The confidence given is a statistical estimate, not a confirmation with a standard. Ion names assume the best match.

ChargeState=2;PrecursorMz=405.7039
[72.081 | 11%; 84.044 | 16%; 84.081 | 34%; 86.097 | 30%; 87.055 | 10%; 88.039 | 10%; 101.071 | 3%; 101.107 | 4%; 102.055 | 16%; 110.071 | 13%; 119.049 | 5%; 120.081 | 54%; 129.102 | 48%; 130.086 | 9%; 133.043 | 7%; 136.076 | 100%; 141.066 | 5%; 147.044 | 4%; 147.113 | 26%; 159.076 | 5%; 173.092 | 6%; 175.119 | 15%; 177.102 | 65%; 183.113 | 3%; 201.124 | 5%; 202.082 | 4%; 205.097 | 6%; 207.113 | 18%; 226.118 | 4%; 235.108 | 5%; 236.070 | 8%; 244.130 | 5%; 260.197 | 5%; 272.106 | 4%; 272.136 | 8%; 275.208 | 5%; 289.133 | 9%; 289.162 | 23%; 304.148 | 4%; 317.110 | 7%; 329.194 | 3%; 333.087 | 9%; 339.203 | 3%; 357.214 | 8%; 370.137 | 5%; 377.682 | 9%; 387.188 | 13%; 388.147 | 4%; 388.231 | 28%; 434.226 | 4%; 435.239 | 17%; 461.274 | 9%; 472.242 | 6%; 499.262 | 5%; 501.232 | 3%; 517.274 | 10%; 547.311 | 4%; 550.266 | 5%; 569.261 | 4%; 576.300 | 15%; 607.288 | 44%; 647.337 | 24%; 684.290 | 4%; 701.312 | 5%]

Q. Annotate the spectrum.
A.
* 147.11 = y1 +K
* 260.20 = y2 +I
* 461.27 = y4 +SN
* 576.30 = y5 +N(+0.98)
* 647.34 = y6 +A
* 235.11 = b2 +YA
* 129.10 = y1-H2O
* 130.09 = y1-NH3
* 357.21 = y3-NH3
* 207.11 = a2
* 317.11 = internal-N(+0.98)SN
* 388.15 = internal-AN(+0.98)SN
* 84.08 = imm. K-NH3
* 86.10 = imm. L/I
* 87.06 = imm. N
* 101.11 = imm. K
* 136.08 = imm. Y

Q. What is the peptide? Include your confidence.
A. YAN(+0.98)SNIK
Match probability: 98%

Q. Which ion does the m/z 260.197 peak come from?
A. m/z 260.197 = y2; the last 2 residues (IK), charge 1+.

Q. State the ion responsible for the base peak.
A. You are looking at imm. Y at m/z 136.076, which corresponds to the immonium ion of tyrosine.